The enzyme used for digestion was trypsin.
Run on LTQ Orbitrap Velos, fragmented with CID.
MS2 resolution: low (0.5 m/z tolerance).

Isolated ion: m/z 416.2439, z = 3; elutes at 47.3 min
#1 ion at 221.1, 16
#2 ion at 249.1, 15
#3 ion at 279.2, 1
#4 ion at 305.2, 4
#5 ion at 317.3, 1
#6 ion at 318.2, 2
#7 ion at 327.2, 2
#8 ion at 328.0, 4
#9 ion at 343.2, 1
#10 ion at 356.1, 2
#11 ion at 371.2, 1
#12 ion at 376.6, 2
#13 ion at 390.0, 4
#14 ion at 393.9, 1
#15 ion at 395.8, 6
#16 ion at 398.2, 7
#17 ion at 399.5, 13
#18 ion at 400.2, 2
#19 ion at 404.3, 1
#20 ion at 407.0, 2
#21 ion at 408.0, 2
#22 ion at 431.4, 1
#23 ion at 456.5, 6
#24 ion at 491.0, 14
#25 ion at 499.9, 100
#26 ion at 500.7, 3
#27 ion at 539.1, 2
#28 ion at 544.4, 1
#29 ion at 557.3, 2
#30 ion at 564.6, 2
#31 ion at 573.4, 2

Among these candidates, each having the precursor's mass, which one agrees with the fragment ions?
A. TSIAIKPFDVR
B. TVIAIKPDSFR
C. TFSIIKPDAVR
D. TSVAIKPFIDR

C, which is TFSIIKPDAVR.

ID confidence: 99%
Ion assignments:
* 499.9 = y(9)++
* 221.1 = a(2)
* 249.1 = b(2)
* 491.0 = y(9)-H2O++
* 399.5 = y(7)++
* 456.5 = y(8)++
* 573.4 = y(10)++